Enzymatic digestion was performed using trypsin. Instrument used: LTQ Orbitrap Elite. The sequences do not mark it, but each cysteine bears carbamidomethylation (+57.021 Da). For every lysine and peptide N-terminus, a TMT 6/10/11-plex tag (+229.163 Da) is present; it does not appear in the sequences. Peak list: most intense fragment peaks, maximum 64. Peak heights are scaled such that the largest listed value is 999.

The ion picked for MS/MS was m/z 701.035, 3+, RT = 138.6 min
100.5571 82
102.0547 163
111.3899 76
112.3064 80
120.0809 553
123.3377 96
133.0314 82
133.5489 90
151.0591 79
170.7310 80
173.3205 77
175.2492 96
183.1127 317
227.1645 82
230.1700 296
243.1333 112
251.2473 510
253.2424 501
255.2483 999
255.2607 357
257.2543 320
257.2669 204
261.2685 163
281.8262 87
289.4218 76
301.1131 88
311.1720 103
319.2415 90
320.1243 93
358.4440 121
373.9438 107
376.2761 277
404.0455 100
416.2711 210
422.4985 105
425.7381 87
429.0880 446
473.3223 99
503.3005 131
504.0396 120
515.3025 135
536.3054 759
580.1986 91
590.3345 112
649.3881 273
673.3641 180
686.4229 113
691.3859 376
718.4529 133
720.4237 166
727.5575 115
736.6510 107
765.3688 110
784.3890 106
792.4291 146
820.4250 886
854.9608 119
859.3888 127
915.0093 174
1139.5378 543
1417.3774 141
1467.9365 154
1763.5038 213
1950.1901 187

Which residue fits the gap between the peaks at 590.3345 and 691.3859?
The residue mass of threonine (T) is 101.0477, which matches the gap of 101.0514.

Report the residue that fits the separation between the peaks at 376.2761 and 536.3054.
gap=160.0293; residue=cysteine (C) with carbamidomethylation; residue mass=160.0306

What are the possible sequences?
SVSSTEFGDLEALCK, confident

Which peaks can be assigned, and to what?
102.0547 -> imm E, 120.0809 -> imm F, 230.1700 -> cleaved tag, 320.1243 -> int. FGD, 376.2761 -> y(1), 416.2711 -> b(2), 503.3005 -> b(3), 536.3054 -> y(2), 590.3345 -> b(4), 649.3881 -> y(3), 673.3641 -> b(5)-H2O, 691.3859 -> b(5), 720.4237 -> y(4), 792.4291 -> a(6), 820.4250 -> b(6), 1139.5378 -> b(9)

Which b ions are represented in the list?
b2, b3, b4, b5, b6 and b9.

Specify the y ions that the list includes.
y1, y2, y3 and y4.

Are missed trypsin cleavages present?
No missed cleavages.

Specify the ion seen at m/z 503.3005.
The peak at m/z 503.3005 is the ion b(3), which here means the first 3 residues (SVS), charge 1+.